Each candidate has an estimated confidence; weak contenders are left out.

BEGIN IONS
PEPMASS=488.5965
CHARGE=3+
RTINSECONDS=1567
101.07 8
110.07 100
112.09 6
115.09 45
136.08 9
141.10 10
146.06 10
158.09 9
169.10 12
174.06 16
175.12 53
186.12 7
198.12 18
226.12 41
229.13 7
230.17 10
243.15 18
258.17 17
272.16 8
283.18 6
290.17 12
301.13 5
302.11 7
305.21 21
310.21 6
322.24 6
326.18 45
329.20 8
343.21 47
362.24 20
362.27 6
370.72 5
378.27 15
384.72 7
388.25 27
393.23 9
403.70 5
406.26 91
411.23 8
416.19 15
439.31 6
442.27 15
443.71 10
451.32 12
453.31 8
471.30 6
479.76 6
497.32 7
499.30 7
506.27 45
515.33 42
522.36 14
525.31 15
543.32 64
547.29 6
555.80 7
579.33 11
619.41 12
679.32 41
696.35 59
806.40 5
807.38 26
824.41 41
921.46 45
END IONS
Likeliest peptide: [TMTpro]-THPQW[Trp->Kynurenin]YPAR
Match confidence: fairly confident
PTMs: a TMTpro tag on the N-terminus and oxidation to kynurenine on W5
Calculated mass: 1462.7642 Da
Mass error: +2.4 ppm
Share of listed intensity explained: 71%
Backbone bonds with an ion: 7 of 8
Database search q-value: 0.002
Source protein: Very-long-chain enoyl-CoA reductase (TECR, Q9NZ01)
Protein positions: 39-47
Organism: Homo sapiens
Observed mass: 1462.768 Da
Peak labels: 110.07 [imm. H], 406.26 [b1], 543.32 [b2], 696.35 [y5], 175.12 [y1], 343.21 [y3], 921.46 [y7], 506.27 [y4], 326.18 [y3-NH3], 515.33 [a2], 226.12 [int(PQ)], 679.32 [y5-NH3], 824.41 [y6], 807.38 [y6-NH3], 305.21 [cleaved tag], 198.12 [int(PQ-CO)], 525.31 [b2-H2O], 416.19 [int(PQW[Trp->Kynurenin])], 378.27 [a1], 169.10 [int(PA)], 141.10 [int(PA-CO)], 158.09 [y1-NH3], 136.08 [imm. Y], 272.16 [b2^2], 101.07 [imm. Q], 229.13 [y2-NH3], 384.72 [b4^2], 479.76 [b5^2], 112.09 [imm. R-NH3]

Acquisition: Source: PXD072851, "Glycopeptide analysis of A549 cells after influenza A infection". Recorded for this sample: organism: Homo sapiens; influenza A virus; strain: A549; material: cells; fraction: F13. The peptides result from digestion with trypsin. Peptides were fragmented with HCD.